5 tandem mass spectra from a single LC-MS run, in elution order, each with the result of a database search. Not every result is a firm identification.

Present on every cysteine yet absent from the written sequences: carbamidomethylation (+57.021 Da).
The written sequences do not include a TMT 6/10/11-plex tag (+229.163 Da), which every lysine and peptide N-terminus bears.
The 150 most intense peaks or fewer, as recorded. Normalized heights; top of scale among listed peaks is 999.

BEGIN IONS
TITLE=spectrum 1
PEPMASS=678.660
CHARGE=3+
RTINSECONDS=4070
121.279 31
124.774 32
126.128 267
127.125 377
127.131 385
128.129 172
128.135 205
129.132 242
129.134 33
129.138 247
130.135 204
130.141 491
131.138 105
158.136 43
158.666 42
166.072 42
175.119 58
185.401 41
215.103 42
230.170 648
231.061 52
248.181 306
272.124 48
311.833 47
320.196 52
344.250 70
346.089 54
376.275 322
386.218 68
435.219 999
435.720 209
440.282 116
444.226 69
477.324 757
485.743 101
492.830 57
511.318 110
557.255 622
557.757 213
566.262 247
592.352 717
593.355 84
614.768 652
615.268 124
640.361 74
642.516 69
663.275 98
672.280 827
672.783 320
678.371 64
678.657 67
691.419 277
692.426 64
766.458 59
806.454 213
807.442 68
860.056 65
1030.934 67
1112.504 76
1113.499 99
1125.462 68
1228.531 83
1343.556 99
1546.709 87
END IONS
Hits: unknown

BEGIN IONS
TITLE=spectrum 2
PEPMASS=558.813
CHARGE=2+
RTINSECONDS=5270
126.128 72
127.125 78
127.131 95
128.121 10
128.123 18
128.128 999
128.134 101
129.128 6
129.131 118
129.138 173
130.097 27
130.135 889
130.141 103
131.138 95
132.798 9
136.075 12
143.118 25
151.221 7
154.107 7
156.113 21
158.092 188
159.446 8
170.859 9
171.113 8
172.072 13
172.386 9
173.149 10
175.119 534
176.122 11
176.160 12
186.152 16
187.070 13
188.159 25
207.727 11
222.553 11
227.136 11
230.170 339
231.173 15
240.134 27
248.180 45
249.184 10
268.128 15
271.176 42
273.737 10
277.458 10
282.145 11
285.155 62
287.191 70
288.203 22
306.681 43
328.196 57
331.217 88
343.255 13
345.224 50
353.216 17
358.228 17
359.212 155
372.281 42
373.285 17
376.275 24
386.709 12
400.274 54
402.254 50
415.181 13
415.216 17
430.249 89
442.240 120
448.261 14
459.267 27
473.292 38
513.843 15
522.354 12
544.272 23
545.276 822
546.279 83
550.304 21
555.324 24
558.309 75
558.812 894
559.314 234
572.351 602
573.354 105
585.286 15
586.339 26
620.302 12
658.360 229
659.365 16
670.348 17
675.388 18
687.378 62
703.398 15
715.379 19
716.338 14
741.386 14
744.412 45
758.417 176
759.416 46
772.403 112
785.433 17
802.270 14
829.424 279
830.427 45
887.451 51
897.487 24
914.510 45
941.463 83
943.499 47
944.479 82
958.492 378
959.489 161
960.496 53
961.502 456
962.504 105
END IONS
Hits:
  EADINGLR: firm
Chemical formula: C44[13C]4H82N13[15N]O16
Fragment matches:
175.119	y1
288.203	y2
345.224	y3
459.267	y4
572.351	y5
687.378	y6
758.417	y7
359.212	b1
430.249	b2
545.276	b3
658.360	b4
772.403	b5
829.424	b6
158.092	y1-NH3
271.176	y2-NH3
328.196	y3-NH3
442.240	y4-NH3
555.324	y5-NH3
670.348	y6-NH3
741.386	y7-NH3
331.217	a1
402.254	a2
744.412	a5
550.304	precursor-NH3 2+
558.812	precursor 2+
143.118	int GL-CO
171.113	int GL
172.072	int NG
187.070	int AD
285.155	int ING
230.170	cleaved tag
126.128	tag reporter
127.125	tag reporter
127.131	tag reporter
128.123	tag reporter
128.128	tag reporter
128.134	tag reporter
129.128	tag reporter
129.131	tag reporter
129.138	tag reporter
130.135	tag reporter
130.141	tag reporter
131.138	tag reporter
176.122	y1 iso1
231.173	cleaved tag iso1
546.279	b3 iso1
559.314	precursor 2+ iso1
573.354	y5 iso1
659.365	b4 iso1
759.416	y7 iso1
830.427	b6 iso1

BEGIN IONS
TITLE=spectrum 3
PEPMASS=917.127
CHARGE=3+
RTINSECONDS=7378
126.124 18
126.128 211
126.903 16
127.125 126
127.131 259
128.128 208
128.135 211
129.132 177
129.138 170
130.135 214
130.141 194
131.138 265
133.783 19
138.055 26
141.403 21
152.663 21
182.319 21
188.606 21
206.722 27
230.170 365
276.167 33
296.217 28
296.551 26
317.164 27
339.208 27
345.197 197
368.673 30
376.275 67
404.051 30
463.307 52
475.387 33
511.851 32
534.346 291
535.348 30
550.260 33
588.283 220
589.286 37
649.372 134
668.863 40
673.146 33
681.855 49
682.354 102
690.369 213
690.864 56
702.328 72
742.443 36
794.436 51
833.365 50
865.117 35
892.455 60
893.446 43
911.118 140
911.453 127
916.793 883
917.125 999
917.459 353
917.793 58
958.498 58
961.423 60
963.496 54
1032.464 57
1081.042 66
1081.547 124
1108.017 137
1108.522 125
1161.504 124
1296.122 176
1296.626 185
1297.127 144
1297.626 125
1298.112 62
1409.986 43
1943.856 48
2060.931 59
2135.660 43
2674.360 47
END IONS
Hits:
  DQDNMQAELNRLQAENDASK as its M+1 isotope: firm
Chemical formula: C106[13C]8H188N32[15N]2O42S; Source protein: Kinesin-1 heavy chain (KIF5B, P33176)
Fragment matches:
376.275	y1
463.307	y2
534.346	y3
649.372	y4
892.455	y6
963.496	y7
794.436	y12 2+
958.498	y15 2+
1081.042	y17 2+
345.197	b1
588.283	b3
702.328	b4
833.365	b5
961.423	b6
1032.464	b7
1161.504	b8
893.446	b13 2+
1108.017	b17 2+
911.118	precursor-NH3 3+
916.793	precursor 3+
230.170	cleaved tag
126.124	tag reporter
126.128	tag reporter
127.125	tag reporter
127.131	tag reporter
128.128	tag reporter
128.135	tag reporter
129.132	tag reporter
129.138	tag reporter
130.135	tag reporter
130.141	tag reporter
131.138	tag reporter
535.348	y3 iso1
589.286	b3 iso1
911.453	precursor-NH3 3+ iso1
917.125	precursor 3+ iso1
917.459	precursor 3+ iso2
917.793	precursor 3+ iso3
1081.547	y17 2+ iso1
1108.522	b17 2+ iso1

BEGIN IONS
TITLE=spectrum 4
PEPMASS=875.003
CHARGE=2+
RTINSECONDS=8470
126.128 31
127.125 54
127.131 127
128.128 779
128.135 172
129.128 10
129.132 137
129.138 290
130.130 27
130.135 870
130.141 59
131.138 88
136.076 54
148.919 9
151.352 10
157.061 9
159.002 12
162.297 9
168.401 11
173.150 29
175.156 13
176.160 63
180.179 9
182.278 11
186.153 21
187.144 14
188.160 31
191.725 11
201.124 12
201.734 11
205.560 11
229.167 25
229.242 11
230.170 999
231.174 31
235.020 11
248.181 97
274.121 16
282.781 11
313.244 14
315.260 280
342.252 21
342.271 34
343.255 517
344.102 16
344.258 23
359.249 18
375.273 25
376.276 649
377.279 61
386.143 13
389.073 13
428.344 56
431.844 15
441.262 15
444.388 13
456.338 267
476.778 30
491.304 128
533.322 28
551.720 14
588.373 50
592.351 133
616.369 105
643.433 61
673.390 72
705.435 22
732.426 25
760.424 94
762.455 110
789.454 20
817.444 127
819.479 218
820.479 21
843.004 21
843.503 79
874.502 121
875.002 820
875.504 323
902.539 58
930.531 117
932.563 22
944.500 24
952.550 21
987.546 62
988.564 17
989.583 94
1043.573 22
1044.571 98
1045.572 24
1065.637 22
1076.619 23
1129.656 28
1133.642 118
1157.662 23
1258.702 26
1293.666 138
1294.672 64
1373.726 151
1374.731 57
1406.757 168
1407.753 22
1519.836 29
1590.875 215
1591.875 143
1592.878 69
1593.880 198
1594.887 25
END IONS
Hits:
  IICGSGLGGLTDK: firm
Chemical formula: C70[13C]8H135N17[15N]2O23S; Source protein: Purine nucleoside phosphorylase (PNP, P00491)
Fragment matches:
376.276	y1
491.304	y2
592.351	y3
705.435	y4
762.455	y5
819.479	y6
932.563	y7
989.583	y8
1076.619	y9
1133.642	y10
1293.666	y11
1406.757	y12
343.255	b1
456.338	b2
616.369	b3
673.390	b4
760.424	b5
817.444	b6
930.531	b7
987.546	b8
1044.571	b9
1157.662	b10
1258.702	b11
1373.726	b12
359.249	y1-NH3
315.260	a1
428.344	a2
588.373	a3
732.426	a5
789.454	a6
902.539	a7
1129.656	a10
875.002	precursor 2+
274.121	int IC
230.170	cleaved tag
126.128	tag reporter
127.125	tag reporter
127.131	tag reporter
128.128	tag reporter
128.135	tag reporter
129.128	tag reporter
129.132	tag reporter
129.138	tag reporter
130.130	tag reporter
130.135	tag reporter
130.141	tag reporter
131.138	tag reporter
231.174	cleaved tag iso1
344.258	b1 iso1
377.279	y1 iso1
820.479	y6 iso1
875.504	precursor 2+ iso1
1045.572	b9 iso1
1294.672	y11 iso1
1374.731	b12 iso1
1407.753	y12 iso1

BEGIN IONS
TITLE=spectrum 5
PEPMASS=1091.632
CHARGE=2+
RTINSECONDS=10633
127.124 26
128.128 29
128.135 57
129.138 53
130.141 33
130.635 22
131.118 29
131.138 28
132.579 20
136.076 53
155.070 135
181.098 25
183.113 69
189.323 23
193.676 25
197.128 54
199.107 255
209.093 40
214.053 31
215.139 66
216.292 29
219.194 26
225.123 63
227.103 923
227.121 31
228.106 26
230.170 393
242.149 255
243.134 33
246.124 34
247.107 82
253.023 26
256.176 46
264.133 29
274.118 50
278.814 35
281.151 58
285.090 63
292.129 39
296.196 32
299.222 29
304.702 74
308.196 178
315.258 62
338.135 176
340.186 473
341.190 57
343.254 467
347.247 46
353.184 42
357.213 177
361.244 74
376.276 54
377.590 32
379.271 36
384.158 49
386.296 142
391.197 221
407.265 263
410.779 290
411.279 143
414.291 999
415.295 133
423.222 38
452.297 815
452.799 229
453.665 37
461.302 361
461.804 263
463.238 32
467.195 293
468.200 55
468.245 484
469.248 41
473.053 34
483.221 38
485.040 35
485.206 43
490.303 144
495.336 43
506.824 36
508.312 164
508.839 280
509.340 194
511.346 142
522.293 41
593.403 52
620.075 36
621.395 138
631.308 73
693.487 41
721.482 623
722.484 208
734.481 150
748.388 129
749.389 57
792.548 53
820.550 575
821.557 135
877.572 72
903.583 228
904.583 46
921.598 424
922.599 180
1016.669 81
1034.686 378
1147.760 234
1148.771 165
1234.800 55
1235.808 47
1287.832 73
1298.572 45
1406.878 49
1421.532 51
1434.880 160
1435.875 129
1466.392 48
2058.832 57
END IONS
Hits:
  LAPPLVTLLSAEPELQYV: firm
Chemical formula: C100[13C]4H169N20[15N]O29; Source protein: AP-1 complex subunit beta-1 (AP1B1, Q10567)
Fragment matches:
281.151	y2
522.293	y4
748.388	y6
343.254	b1
414.291	b2
511.346	b3
721.482	b5
820.550	b6
921.598	b7
1034.686	b8
1147.760	b9
1234.800	b10
1434.880	b12
391.197	y3-H2O
903.583	b7-H2O
1016.669	b8-H2O
1287.832	b11-H2O
315.258	a1
386.296	a2
693.487	a5
1406.878	a12
308.196	int PPL
340.186	int PEL
407.265	int PPLV
468.245	int PELQ
508.312	int PPLVT
621.395	int PPLVTL
631.308	int PELQY
136.076	immonium Y
230.170	cleaved tag
127.124	tag reporter
128.128	tag reporter
128.135	tag reporter
129.138	tag reporter
130.141	tag reporter
131.138	tag reporter
341.190	int PEL iso1
415.295	b2 iso1
469.248	int PELQ iso1
722.484	b5 iso1
749.389	y6 iso1
821.557	b6 iso1
904.583	b7-H2O iso1
922.599	b7 iso1
1148.771	b9 iso1
1235.808	b10 iso1
1435.875	b12 iso1

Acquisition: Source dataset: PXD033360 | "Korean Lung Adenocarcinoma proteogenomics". The sample comes from Homo sapiens. The sample: material: lung tissue; clinical group: never-smoker lung adenocarcinoma without EGFR or ALK alteration; extract: tryptic peptides, high-pH reversed-phase fraction, global proteome; fraction: 12. The proteins had been digested by trypsin. Acquisition: HCD on Q Exactive.